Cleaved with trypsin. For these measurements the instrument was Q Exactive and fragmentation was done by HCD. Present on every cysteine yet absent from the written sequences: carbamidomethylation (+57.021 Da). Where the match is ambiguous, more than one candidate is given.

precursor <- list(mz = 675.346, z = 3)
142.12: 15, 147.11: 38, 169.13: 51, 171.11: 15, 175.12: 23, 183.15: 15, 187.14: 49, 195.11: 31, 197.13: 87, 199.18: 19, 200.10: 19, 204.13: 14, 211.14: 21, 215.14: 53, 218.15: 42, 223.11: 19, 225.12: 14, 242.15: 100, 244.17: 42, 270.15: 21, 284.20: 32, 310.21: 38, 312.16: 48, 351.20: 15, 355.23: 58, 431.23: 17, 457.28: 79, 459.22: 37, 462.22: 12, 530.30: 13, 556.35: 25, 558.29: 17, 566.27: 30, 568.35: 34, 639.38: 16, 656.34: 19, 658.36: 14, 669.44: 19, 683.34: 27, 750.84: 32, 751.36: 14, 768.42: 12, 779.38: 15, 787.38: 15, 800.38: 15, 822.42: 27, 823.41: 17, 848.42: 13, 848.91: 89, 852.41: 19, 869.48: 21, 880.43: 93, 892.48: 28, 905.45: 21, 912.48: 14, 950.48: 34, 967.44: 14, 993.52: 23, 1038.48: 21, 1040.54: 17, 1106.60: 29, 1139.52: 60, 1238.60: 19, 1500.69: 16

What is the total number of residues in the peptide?
18 residues.

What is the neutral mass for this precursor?
2023.016 Da, obtained as 3 × (m/z − 1.00728).

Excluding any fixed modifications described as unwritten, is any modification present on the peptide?
Yes, the peptide bears deamidation on N16.

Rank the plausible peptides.
ITLPVDFVTADKFDEN(deam)AK
Reliability: firm, 98%

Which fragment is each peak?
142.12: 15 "none", 147.11: 38 "y1", 169.13: 51 "none", 171.11: 15 "none", 175.12: 23 "none", 183.15: 15 "none", 187.14: 49 "a2", 195.11: 31 "none", 197.13: 87 "b2-H2O", 199.18: 19 "none", 200.10: 19 "none", 204.13: 14 "none", 211.14: 21 "none", 215.14: 53 "b2", 218.15: 42 "y2", 223.11: 19 "none", 225.12: 14 "none", 242.15: 100 "none", 244.17: 42 "none", 270.15: 21 "none", 284.20: 32 "none", 310.21: 38 "b3-H2O", 312.16: 48 "int(PVD)", 351.20: 15 "none", 355.23: 58 "none", 431.23: 17 "none", 457.28: 79 "none", 459.22: 37 "int(PVDF)", 462.22: 12 "y4", 530.30: 13 "none", 556.35: 25 "none", 558.29: 17 "int(PVDFV)", 566.27: 30 "y15(3+)", 568.35: 34 "none", 639.38: 16 "b6", 656.34: 19 "none", 658.36: 14 "none", 669.44: 19 "none", 683.34: 27 "none", 750.84: 32 "y13(2+)", 751.36: 14 "none", 768.42: 12 "none", 779.38: 15 "none", 787.38: 15 "none", 800.38: 15 "y14(2+)", 822.42: 27 "none", 823.41: 17 "none", 848.42: 13 "none", 848.91: 89 "y15(2+)", 852.41: 19 "y7", 869.48: 21 "none", 880.43: 93 "none", 892.48: 28 "none", 905.45: 21 "y16(2+)", 912.48: 14 "none", 950.48: 34 "none", 967.44: 14 "y8", 993.52: 23 "none", 1038.48: 21 "y9", 1040.54: 17 "none", 1106.60: 29 "none", 1139.52: 60 "y10", 1238.60: 19 "y11", 1500.69: 16 "y13"